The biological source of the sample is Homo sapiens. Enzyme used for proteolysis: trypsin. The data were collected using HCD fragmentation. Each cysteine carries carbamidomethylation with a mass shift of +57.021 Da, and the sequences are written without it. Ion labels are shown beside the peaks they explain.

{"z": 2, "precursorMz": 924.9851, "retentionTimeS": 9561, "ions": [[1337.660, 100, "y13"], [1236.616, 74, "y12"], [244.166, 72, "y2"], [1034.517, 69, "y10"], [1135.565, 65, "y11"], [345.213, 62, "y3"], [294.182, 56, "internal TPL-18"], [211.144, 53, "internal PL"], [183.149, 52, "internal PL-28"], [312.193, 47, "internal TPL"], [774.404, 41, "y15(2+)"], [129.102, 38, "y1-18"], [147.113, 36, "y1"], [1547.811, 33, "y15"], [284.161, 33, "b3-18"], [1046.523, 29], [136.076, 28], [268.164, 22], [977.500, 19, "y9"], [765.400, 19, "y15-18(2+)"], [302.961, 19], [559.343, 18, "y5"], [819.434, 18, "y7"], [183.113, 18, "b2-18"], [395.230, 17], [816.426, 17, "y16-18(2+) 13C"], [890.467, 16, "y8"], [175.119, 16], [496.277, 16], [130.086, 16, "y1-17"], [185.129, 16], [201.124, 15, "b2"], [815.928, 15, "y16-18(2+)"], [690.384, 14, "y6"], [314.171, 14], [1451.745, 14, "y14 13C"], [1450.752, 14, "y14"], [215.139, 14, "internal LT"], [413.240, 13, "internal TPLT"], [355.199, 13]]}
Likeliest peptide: ISTPLTTTGSAEMTITPK
Chance of being right: 99%
Modified residues: none; Calculated mass: 1847.9550 Da; Precursor mass error: +0.3 ppm; Matched intensity: 85%; Bonds covered: 15 of 17; Observed mass: 1847.956 Da